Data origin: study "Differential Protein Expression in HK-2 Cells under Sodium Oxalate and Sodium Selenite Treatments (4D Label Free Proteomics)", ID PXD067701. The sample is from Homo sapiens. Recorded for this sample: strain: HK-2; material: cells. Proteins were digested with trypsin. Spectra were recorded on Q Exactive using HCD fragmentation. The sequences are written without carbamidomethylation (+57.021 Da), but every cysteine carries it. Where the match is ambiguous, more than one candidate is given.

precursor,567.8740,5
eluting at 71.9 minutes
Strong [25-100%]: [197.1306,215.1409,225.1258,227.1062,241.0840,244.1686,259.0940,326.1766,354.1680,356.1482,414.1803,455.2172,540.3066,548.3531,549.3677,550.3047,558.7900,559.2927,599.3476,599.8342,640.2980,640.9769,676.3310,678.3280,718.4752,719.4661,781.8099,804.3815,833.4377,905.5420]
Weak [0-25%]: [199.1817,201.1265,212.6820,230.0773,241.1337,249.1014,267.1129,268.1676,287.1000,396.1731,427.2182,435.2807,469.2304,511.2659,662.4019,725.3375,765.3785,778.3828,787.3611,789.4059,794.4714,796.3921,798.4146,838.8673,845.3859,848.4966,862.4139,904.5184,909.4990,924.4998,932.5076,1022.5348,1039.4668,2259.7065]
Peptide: EHFINYLTQCHCYHVAEFELPK
Assignment confidence: 90%
Modified residues: only the fixed ones; Molecular formula: C129H183N33O36S2; Calculated mass: 2834.2945 Da; Intensity explained: 19%; Cleavages seen: 9 of 21; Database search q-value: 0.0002; Protein's organism: Homo sapiens; Measured neutral mass: 2834.334 Da
Matched peaks:
244.1686  y2
833.4377  y7
932.5076  y8
765.3785  y12^2
845.3859  y13^2
640.2980  y15^3
267.1129  b2
414.1803  b3
804.3815  b6
249.1014  b2-H2O
396.1731  b3-H2O
787.3611  b6-NH3